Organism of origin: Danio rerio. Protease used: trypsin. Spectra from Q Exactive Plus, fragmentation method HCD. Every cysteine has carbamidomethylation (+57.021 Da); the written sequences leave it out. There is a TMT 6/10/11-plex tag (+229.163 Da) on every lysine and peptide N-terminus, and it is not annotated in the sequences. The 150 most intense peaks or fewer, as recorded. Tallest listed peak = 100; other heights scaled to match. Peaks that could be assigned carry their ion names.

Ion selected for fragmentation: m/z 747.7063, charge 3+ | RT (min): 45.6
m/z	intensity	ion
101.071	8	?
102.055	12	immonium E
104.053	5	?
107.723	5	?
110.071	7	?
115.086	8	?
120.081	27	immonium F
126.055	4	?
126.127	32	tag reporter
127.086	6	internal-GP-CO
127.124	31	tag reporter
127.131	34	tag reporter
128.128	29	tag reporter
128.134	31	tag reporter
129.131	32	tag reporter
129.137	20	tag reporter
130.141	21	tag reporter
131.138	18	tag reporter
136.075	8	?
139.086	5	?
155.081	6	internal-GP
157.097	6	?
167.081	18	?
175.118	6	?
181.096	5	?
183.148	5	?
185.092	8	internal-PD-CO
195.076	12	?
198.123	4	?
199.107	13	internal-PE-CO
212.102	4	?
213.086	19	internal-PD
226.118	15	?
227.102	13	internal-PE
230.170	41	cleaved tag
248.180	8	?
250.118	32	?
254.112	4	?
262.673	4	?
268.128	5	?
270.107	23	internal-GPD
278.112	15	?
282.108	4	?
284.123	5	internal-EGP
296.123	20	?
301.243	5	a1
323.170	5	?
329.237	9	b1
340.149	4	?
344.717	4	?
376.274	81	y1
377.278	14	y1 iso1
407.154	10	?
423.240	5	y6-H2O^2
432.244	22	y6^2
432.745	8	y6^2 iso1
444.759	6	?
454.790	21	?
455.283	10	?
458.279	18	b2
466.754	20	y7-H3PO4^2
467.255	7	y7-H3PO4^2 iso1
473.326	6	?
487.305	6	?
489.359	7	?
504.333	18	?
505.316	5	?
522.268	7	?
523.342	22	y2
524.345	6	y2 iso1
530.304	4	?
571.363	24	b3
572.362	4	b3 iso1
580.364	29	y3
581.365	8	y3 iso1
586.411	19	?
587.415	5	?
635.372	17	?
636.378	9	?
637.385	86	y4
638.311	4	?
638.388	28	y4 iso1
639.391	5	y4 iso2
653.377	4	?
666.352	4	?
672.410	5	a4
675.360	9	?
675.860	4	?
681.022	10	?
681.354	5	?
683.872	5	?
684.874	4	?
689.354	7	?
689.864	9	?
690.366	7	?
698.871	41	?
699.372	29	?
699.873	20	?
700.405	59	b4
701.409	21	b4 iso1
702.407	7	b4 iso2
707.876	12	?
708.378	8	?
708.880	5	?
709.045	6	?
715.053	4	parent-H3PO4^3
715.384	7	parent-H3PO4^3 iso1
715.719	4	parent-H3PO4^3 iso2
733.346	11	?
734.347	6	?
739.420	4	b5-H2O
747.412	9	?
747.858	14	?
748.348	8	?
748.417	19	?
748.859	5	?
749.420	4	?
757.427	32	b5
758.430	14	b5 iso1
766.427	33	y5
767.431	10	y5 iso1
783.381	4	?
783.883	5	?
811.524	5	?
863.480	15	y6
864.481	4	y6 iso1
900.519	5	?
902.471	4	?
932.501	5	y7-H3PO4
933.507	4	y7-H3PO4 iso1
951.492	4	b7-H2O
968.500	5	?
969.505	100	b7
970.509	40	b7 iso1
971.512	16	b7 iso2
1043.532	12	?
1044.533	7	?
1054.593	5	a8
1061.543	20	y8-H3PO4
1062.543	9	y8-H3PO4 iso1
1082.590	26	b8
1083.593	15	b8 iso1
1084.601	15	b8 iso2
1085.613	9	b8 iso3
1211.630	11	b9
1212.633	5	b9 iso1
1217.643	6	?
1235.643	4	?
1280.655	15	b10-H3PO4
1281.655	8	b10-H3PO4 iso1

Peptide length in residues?
Residue count: 16.

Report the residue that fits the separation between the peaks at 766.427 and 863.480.
A gap of 97.053 fits proline (P), residue mass 97.053.

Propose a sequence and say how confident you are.
VELEGPDIES[Phospho]PEGGFK (99%)